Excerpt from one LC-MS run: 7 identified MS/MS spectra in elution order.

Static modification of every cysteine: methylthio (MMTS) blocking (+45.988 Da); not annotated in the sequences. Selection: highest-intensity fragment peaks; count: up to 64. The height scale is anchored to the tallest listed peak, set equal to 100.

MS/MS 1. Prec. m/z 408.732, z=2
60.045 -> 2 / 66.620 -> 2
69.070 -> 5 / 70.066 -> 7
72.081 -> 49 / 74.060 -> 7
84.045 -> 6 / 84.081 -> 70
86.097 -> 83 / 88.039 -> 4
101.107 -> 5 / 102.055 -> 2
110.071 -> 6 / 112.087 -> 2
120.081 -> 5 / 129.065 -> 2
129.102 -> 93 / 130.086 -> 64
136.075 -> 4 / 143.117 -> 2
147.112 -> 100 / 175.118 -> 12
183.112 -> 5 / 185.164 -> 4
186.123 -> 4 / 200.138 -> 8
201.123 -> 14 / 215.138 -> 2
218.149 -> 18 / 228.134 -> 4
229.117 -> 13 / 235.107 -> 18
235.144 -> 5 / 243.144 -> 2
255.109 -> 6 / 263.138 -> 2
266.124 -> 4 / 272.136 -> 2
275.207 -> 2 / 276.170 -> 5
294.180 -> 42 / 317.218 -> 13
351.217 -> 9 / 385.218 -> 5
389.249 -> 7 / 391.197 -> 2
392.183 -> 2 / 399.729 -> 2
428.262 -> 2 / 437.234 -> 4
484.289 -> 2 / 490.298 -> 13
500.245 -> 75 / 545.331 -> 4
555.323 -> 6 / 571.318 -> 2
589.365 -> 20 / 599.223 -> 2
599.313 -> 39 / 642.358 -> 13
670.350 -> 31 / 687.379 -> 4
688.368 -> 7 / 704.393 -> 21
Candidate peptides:
1. DRLDVAK | 99%
Bonds covered: 6 of 6
Protein match: ATP-dependent permease PDR12 (PDR12, Q02785)
Protein positions: 465-471
Protein's organism: Saccharomyces cerevisiae
Order not fixed by the main ion series: none
Assignments: 72.081: Imm-V, 84.081: Imm-K-NH3, 86.097: Imm-L/I, 88.039: a1, 101.107: Imm-K, 112.087: Imm-R-NH3, 129.102: y1-H2O, 130.086: y1-NH3, 147.112: y1, 200.138: y2-H2O, 201.123: y2-NH3, 218.149: y2, 229.117: internal LD, 255.109: b2-NH3, 272.136: b2, 317.218: y3, 351.217: y6++, 385.218: b3, 399.729: prec-H2O++, 484.289: internal RLDV, 500.245: b4, 545.331: y5, 571.318: a5, 599.313: b5, 642.358: a6, 670.350: b6

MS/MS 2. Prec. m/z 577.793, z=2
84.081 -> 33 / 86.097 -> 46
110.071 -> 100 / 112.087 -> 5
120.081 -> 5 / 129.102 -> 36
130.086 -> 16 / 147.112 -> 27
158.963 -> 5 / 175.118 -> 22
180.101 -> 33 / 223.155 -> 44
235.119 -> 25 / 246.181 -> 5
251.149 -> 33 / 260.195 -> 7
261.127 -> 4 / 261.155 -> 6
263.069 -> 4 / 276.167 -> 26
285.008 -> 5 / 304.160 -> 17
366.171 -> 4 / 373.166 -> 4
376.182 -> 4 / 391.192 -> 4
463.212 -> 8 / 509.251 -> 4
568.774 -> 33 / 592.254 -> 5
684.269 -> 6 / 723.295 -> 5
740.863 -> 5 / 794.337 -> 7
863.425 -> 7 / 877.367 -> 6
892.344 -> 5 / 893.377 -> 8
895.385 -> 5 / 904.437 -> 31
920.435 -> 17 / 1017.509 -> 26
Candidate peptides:
1. HLDNENATIK | 99%
Bonds covered: 7 of 9
Protein match: Transcriptional regulatory protein UME1 (UME1, Q03010)
Protein positions: 206-215
Protein's organism: Saccharomyces cerevisiae
Order not fixed by the main ion series: N4-N6
Assignments: 84.081: Imm-K-NH3, 86.097: Imm-L/I, 110.071: Imm-H, 129.102: y1-H2O, 130.086: y1-NH3, 147.112: y1, 223.155: a2, 251.149: b2, 260.195: y2, 366.171: b3, 509.251: y9++, 568.774: prec-H2O++, 723.295: b6, 794.337: b7, 877.367: b8-H2O, 895.385: b8, 904.437: y8, 1017.509: y9

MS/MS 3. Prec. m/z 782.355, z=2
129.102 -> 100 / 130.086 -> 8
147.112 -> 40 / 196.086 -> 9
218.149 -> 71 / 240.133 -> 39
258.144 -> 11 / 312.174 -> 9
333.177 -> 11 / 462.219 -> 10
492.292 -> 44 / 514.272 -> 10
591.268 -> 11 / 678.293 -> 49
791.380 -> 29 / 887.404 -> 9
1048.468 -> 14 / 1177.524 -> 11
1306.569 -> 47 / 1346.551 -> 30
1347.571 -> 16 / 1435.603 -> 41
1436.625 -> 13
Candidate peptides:
1. KEEEEQLSEEDAK | 99%
Bonds covered: 11 of 12
Protein match: 26S proteasome regulatory subunit RPN1 (RPN1, P38764)
Protein positions: 32-44
Protein's organism: Saccharomyces cerevisiae
Order not fixed by the main ion series: E5-Q6
Assignments: 129.102: y1-H2O, 130.086: y1-NH3, 147.112: y1, 218.149: y2, 240.133: b2-H2O, 258.144: b2, 333.177: y3, 462.219: y4, 591.268: y5, 678.293: y6, 791.380: y7, 1048.468: y9, 1177.524: y10, 1306.569: y11, 1346.551: b11, 1435.603: y12

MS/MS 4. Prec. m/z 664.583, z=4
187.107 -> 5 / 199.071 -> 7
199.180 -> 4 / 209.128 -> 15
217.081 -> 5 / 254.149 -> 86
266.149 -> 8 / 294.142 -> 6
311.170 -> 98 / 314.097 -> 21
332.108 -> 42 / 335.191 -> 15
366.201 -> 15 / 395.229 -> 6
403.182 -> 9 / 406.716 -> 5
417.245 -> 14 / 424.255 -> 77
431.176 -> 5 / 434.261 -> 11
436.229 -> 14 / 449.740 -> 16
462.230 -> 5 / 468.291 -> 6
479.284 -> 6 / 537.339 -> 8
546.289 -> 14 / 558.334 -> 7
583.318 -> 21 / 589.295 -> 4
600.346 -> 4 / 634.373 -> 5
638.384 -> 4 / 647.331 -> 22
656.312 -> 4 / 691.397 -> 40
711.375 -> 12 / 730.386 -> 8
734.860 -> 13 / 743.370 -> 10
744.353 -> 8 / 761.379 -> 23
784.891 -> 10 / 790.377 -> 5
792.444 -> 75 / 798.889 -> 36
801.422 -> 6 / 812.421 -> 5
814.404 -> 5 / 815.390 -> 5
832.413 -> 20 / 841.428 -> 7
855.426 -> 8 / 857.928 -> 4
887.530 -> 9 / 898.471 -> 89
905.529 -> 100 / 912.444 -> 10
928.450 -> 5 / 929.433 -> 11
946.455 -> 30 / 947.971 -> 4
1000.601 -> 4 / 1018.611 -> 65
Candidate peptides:
1. RPTLDQTEAERGNQLNANTELER | 99%
Bonds covered: 13 of 22
Protein match: E3 ubiquitin-protein ligase RSP5 (RSP5, P39940)
Protein positions: 259-281
Protein's organism: Saccharomyces cerevisiae
Order not fixed by the main ion series: R1-L4, A9-N13, L21-R23
Assignments: 209.128: y3++, 406.716: b7++, 417.245: y3, 431.176: internal TEAE, 462.230: b8-H2O++, 468.291: b4, 546.289: y4, 583.318: b5, 647.331: y5, 711.375: b6, 734.860: b13++, 743.370: y6-H2O, 744.353: y6-NH3, 761.379: y6, 790.377: b14-NH3++, 798.889: b14++, 812.421: b7, 814.404: y7-H2O, 815.390: y7-NH3, 832.413: y7, 855.426: b15++, 857.928: y15++, 912.444: b16++, 928.450: y8-H2O, 929.433: y8-NH3, 946.455: y8, 947.971: b17++

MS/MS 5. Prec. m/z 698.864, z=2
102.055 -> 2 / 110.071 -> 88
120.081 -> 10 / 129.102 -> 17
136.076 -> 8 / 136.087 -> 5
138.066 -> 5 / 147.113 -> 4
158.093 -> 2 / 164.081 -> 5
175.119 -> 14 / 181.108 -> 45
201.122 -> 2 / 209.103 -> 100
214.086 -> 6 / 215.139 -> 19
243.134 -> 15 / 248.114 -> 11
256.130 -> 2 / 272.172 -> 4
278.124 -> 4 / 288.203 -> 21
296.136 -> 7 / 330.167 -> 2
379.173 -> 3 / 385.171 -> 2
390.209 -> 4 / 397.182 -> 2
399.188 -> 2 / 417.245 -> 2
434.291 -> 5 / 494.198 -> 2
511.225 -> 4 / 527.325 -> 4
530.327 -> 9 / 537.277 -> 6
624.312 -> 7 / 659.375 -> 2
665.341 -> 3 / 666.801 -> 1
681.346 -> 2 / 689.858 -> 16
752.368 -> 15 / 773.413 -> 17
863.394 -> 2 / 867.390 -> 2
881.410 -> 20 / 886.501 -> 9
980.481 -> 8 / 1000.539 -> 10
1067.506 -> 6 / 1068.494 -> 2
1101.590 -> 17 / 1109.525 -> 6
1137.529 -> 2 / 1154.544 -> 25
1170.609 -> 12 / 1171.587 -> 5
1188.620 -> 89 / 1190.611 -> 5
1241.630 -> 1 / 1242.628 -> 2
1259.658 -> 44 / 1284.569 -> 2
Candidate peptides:
1. HASTNINELEIR | 99%
Bonds covered: 11 of 11
Protein match: Carbamoyl phosphate synthase arginine-specific large chain (CPA2, P03965)
Protein positions: 523-534
Protein's organism: Saccharomyces cerevisiae
Order not fixed by the main ion series: none
Assignments: 102.055: Imm-E, 110.071: Imm-H, 158.093: y1-NH3, 175.119: y1, 181.108: a2, 209.103: b2, 215.139: internal EL-CO, 243.134: internal EL, 278.124: b3-H2O, 288.203: y2, 296.136: b3, 379.173: b4-H2O, 397.182: b4, 417.245: y3, 494.198: b5-NH3, 511.225: b5, 530.327: y4, 624.312: b6, 659.375: y5, 689.858: prec-H2O++, 773.413: y6, 867.390: b8, 886.501: y7, 980.481: b9, 1000.539: y8, 1101.590: y9, 1109.525: b10, 1170.609: y10-H2O, 1171.587: y10-NH3, 1188.620: y10, 1242.628: y11-NH3, 1259.658: y11

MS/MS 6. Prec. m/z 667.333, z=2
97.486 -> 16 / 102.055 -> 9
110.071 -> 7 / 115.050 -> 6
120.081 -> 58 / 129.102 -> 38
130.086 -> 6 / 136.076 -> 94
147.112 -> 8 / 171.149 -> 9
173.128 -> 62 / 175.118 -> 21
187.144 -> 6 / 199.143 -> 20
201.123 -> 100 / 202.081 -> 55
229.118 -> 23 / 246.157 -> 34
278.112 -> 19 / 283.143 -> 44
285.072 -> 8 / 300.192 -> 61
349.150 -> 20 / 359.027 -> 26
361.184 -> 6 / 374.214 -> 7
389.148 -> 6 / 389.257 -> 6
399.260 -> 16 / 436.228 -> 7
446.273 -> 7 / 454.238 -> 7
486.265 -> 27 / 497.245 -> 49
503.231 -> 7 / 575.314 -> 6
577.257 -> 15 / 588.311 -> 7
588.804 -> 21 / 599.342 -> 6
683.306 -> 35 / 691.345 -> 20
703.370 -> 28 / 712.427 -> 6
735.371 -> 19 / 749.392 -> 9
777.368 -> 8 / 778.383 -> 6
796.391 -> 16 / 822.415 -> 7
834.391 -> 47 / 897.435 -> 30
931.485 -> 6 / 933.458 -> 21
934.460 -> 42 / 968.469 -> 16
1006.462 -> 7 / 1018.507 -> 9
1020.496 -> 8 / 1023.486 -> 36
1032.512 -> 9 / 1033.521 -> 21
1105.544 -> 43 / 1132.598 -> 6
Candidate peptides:
1. VESSDIQEALSR | 99%
Bonds covered: 7 of 11
Protein match: DNA replication licensing factor MCM4 (MCM4, P30665)
Protein positions: 898-909
Protein's organism: Saccharomyces cerevisiae
Order not fixed by the main ion series: V1-E2, D5-I6, A9-S11
Assignments: 102.055: Imm-E, 175.118: y1, 201.123: a2, 229.118: b2, 446.273: y4, 575.314: y5, 703.370: y6, 931.485: y8, 1018.507: y9, 1105.544: y10

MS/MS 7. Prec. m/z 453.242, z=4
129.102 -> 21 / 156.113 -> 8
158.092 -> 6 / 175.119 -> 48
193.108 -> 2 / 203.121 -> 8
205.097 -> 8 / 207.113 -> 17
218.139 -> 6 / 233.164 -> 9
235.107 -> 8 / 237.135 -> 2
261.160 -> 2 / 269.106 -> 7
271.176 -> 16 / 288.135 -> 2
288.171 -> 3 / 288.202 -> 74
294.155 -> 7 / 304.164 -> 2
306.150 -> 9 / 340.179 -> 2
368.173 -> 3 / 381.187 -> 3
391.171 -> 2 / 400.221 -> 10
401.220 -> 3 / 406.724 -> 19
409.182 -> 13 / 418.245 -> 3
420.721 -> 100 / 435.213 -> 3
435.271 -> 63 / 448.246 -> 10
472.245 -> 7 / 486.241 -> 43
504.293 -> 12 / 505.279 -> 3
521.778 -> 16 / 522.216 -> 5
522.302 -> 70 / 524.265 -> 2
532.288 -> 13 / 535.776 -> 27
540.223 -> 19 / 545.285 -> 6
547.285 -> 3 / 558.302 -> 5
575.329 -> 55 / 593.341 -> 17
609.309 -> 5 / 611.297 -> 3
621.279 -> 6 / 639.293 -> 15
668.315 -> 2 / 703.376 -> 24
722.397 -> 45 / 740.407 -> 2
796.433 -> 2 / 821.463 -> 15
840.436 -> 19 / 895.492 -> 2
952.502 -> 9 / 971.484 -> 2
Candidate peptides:
1. FSSAKEPIDNKGTFIR | 90%
Bonds covered: 6 of 15
Protein match: Uncharacterized protein YNL108C (YNL108C, P53929)
Protein positions: 182-197
Protein's organism: Saccharomyces cerevisiae
Order not fixed by the main ion series: F1-S2, S3-D9, N10-K11, G12-T13
Assignments: 158.092: y1-NH3, 175.119: y1, 207.113: a2, 218.139: y3++, 235.107: b2, 271.176: y2-NH3, 288.171: y5-H2O++, 288.202: y2, 418.245: y7++, 435.271: y3, 575.329: y5-H2O, 593.341: y5, 609.309: b11++

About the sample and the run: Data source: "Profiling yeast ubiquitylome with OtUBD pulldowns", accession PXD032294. The sample was obtained from Saccharomyces cerevisiae. Sample conditions: material: whole cell lysate, affinity pulldown eluate; medium: YPD; time: mid-exponential phase. Digestion of the proteins employed trypsin. Data acquired on Q Exactive.